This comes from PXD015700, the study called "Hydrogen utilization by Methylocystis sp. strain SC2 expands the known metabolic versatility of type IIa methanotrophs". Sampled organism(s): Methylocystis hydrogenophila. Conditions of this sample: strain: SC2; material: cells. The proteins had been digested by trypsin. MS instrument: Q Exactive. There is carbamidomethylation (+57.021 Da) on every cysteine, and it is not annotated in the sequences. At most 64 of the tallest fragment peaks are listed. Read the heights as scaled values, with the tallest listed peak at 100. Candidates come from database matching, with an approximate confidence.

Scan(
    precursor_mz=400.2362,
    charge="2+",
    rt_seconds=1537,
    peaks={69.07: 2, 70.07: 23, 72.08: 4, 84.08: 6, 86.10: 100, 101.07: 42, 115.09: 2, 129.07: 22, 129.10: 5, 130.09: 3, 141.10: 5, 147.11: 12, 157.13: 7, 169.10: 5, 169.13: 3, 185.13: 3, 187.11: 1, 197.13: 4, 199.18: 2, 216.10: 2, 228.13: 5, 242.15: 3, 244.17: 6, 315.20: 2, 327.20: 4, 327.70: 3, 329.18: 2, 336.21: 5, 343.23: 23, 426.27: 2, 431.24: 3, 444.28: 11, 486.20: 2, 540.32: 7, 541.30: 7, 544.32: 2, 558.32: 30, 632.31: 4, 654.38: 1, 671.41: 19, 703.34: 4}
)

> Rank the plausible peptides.
- GAINTPVK (high)

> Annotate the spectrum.
  86.10 Imm-L/I
  101.07 a2
  558.32 y5
  343.23 y3
  70.07 Imm-P
  129.07 b2
  671.41 y6
  147.11 y1
  444.28 y4
  157.13 int AI-CO
  541.30 y5-NH3
  540.32 y5-H2O
  84.08 Imm-K-NH3
  129.10 y1-H2O
  336.21 y6++
  228.13 int IN
  197.13 int PV
  72.08 Imm-V
  327.20 y6-H2O++
  169.13 int PV-CO
  130.09 y1-NH3
  327.70 y6-NH3++
  242.15 b3
  185.13 int AI
  216.10 int NT
  426.27 y4-H2O
  329.18 int INT
  654.38 y6-NH3